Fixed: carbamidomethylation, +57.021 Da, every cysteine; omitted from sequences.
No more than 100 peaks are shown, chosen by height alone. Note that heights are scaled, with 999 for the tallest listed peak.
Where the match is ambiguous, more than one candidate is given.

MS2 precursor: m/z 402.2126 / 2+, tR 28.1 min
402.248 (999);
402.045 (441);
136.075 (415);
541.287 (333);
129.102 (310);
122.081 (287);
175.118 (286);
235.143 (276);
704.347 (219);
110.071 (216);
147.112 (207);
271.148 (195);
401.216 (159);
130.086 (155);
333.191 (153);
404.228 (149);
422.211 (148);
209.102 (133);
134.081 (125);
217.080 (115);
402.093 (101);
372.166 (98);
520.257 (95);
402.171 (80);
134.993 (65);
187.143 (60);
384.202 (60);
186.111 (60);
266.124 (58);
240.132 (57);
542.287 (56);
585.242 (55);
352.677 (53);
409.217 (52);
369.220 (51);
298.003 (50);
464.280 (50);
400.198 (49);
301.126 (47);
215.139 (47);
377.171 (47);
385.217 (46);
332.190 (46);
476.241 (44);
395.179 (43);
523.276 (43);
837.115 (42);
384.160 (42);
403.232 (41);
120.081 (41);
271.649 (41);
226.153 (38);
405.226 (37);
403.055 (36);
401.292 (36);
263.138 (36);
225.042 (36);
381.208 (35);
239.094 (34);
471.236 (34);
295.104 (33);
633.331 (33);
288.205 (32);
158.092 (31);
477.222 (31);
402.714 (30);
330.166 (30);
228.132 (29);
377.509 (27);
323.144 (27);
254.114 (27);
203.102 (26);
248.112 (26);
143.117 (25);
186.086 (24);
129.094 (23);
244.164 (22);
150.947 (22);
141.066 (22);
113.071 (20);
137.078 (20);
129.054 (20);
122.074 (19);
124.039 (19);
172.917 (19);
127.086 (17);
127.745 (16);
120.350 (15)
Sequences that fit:
* VYHAWK 95%
Mods: none | Elemental formula: C40H54N10O8 | Explained intensity: 41% | From protein: Unconventional myosin-VI (MYO6, Q9UM54) | Protein positions: 1120-1125 | Taxon: Homo sapiens | Order taken from the database: none
Ions assigned: 110.071: imm. H, 129.102: y1-H2O, 130.086: y1-NH3, 136.075: imm. Y, 137.078: imm. Y M+1, 147.112: y1, 209.102: int. HA, 235.143: a2, 263.138: b2, 271.148: y4++, 271.649: y4++ M+1, 301.126: int. YH, 333.191: y2, 352.677: y5++, 372.166: int. YHA, 395.179: int. HAW, 400.198: b3, 404.228: y3, 471.236: b4, 523.276: y4-H2O, 541.287: y4, 542.287: y4 M+1, 704.347: y5

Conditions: Species: Homo sapiens. Proteolysis was carried out with trypsin. Fragmentation method: HCD.